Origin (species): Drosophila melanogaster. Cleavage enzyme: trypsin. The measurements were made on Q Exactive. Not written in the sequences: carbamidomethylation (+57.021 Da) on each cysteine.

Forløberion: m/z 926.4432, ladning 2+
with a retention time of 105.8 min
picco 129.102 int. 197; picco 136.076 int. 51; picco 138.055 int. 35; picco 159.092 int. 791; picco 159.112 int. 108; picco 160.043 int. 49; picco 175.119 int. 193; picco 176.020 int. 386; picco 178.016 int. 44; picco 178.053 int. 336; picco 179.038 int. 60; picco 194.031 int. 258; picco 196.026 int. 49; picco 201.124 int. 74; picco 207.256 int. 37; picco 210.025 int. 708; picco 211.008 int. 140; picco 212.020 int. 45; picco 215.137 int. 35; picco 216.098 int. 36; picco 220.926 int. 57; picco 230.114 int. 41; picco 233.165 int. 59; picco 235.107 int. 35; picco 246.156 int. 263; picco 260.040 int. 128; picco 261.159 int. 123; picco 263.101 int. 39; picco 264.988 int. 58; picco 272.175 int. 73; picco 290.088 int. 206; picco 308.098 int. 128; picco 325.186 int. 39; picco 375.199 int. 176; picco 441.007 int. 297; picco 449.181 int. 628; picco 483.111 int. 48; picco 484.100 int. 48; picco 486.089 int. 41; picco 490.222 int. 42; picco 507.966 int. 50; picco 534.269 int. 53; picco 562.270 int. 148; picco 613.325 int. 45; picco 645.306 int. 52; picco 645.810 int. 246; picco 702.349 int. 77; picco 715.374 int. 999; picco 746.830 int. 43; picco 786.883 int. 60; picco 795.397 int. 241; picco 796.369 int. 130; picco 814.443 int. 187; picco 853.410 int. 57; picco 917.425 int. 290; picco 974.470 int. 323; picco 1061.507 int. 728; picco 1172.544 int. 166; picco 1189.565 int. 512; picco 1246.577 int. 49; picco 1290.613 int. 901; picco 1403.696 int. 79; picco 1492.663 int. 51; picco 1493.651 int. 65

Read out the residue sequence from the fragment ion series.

The uncharged mass of the precursor at m/z 926.4432 (2+) is 1850.872 Da.

Start at 19.018 (water plus a proton) and follow the y series from the C-terminus:
y1 175.119: +156.101 = R
y2 246.156: +71.037 = A
y3 375.199: +129.043 = E
y4 490.222: +115.023 = D
y6 715.374: +225.152 = a gap that could be K + P
y7 814.443: +99.069 = V
y8 974.470: +160.027 = C(+57.02)
y9 1061.507: +87.037 = S
y10 1189.565: +128.058 = Q
y11 1290.613: +101.048 = T
y12 1403.696: +113.083 = L/I
Last y ion to MH+: 448.18 = a gap (residues unknown)

Reading the b ions from the N-terminus, with a proton (1.007) as the start:
b2 263.101: +262.094 = a gap that could be D + F, or M + M
b3 449.181: +186.080 = W
b4 562.270: +113.089 = L/I

The steps fix [262.094 Da]WLTQSCV[225.152 Da]DEAR, where a mass stands for residues that they leave open. L is written for L/I.

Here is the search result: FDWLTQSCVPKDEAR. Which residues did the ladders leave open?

262.094 = FD (calculated 262.095)
225.152 = PK (calculated 225.148)
The whole peptide comes to 1850.862 Da, against 1850.872 measured.

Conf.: 99%
Ions assigned:
159.092 imm(W)
175.119 y1
216.098 int(QS)
230.114 int(TQ)
235.107 a2
246.156 y2
263.101 b2
375.199 y3
449.181 b3
490.222 y4
534.269 a4
562.270 b4
645.306 b5-H2O
645.810 y11^2
702.349 y12^2
715.374 y6
786.883 y13-NH3^2
795.397 y13^2
814.443 y7
974.470 y8
1061.507 y9
1172.544 y10-NH3
1189.565 y10
1290.613 y11
1403.696 y12